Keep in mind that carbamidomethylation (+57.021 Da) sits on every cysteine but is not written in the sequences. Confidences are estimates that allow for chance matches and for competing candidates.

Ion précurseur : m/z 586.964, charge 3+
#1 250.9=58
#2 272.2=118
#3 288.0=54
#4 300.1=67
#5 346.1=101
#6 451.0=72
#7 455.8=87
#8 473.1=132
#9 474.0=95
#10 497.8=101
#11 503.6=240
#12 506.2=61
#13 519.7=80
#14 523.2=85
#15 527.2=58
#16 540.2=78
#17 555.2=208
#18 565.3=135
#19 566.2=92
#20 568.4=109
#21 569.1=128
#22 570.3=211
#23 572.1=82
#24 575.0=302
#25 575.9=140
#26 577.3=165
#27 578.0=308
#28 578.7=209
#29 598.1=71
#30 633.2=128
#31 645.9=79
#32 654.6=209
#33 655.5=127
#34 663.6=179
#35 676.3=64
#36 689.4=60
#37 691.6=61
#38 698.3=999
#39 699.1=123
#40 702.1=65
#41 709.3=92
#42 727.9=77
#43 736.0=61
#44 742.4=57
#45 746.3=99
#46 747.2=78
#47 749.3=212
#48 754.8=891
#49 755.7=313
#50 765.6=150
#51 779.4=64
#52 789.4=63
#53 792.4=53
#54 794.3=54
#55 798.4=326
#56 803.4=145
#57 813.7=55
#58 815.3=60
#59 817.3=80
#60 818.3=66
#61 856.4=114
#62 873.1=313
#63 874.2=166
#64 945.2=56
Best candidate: YSLSQAAQAHIDLEGR
How sure: secure
Modifications: none | Elemental formula: C75H119N23O26 | Bond coverage: 6 of 15 | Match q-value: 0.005 | Protein match: Probable quinone oxidoreductase (KP509_16G055800, A0A8T2T4R8) | Protein's organism: Ceratopteris richardii | Order not fixed by the main ion series: S4-A6, A9-R16
Peak labels: 698.3: y13^2, 754.8: y14^2, 798.4: y15^2, 555.2: y10^2, 633.2: b6-NH3, 346.1: b3-H2O, 455.8: y8^2, 519.7: y9^2, 250.9: b2

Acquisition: The sample under study is from Ceratopteris richardii. Peptides were produced with trypsin as the protease. The experiment used Orbitrap Fusion as its mass spectrometer. Fragment tolerance: 0.5 m/z.